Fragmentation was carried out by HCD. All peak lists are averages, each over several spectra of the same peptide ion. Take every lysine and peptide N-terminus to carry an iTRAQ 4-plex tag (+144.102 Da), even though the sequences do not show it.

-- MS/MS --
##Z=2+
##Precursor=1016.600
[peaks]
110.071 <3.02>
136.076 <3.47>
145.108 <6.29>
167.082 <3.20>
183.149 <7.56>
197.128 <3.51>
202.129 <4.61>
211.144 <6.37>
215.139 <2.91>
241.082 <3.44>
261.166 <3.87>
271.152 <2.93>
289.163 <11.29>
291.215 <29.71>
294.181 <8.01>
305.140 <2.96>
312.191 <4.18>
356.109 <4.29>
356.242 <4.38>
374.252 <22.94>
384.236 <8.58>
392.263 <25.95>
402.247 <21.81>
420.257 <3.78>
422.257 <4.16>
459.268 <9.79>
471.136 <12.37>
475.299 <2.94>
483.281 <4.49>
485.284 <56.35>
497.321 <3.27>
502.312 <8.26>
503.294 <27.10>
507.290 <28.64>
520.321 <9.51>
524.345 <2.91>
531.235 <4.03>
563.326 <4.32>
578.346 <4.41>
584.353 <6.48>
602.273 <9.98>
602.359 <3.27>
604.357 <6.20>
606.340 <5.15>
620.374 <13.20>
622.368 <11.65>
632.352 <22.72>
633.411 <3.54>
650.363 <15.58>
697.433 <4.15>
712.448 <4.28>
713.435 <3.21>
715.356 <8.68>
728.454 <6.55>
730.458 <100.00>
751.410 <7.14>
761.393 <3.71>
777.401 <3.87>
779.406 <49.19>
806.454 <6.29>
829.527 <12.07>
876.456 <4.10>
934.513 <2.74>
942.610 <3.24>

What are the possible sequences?
GSLTFEPLTLVPIQTK
How sure: almost certain

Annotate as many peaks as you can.
145.108  whole tag
183.149  int. PL-CO
197.128  int. VP
202.129  b1
211.144  int. PL
215.139  int. LT
261.166  a2
271.152  b2-H2O
289.163  b2
291.215  y1
294.181  int. PLT-H2O
312.191  int. PLT
374.252  a3
384.236  b3-H2O
392.263  y2
402.247  b3
475.299  a4
485.284  b4-H2O
502.312  y3-H2O
503.294  b4
520.321  y3
524.345  int. PLTLV
622.368  a5
632.352  b5-H2O
633.411  y4
650.363  b5
712.448  y5-H2O
713.435  y5-NH3
730.458  y5
751.410  a6
761.393  b6-H2O
779.406  b6
829.527  y6
876.456  b7
942.610  y7

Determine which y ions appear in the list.
y1, y2, y3, y4, y5, y6 and y7.

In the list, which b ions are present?
b1, b2, b3, b4, b5, b6 and b7.

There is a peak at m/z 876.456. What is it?
Identity of m/z 876.456: b7 - the first 7 residues (GSLTFEP), charge 1+.